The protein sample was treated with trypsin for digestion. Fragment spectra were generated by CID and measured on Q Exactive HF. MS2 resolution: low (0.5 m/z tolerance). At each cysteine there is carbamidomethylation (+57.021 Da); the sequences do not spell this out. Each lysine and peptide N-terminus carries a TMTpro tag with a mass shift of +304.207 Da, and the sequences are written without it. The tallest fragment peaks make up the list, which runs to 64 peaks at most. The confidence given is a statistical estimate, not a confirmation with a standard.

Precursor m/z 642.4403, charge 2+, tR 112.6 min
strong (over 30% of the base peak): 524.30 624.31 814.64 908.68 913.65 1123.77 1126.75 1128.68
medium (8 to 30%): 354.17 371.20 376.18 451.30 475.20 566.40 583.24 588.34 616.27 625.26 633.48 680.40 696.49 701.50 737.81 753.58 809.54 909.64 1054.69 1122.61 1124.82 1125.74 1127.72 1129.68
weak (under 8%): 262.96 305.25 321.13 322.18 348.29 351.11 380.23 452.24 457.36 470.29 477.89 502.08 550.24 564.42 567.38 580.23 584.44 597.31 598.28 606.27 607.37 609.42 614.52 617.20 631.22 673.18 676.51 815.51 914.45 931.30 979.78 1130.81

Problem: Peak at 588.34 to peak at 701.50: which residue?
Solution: The two peaks differ by 113.16; this matches leucine or isoleucine (L/I), residue mass 113.08.

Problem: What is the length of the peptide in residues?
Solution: The peptide has 9 residues.

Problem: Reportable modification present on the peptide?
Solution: None to report.

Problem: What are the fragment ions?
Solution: 348.29 = a_1, 354.17 = y_3-17, 371.20 = y_3, 376.18 = b_1, 457.36 = b_2-18, 470.29 = y_4, 475.20 = b_2, 566.40 = y_5-17, 567.38 = y_5-17 M+1, 583.24 = y_5, 584.44 = y_5 M+1, 588.34 = b_3, 633.48 = p-18^2+, 696.49 = y_6, 701.50 = b_4, 809.54 = y_7, 814.64 = b_5, 815.51 = b_5 M+1, 908.68 = y_8, 909.64 = y_8 M+1, 913.65 = b_6, 914.45 = b_6 M+1

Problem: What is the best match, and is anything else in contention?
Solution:
  AVIILVPVR: 99%

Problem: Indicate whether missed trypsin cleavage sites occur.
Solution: The peptide contains none.

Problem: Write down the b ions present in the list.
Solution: b1, b2, b3, b4, b5 and b6.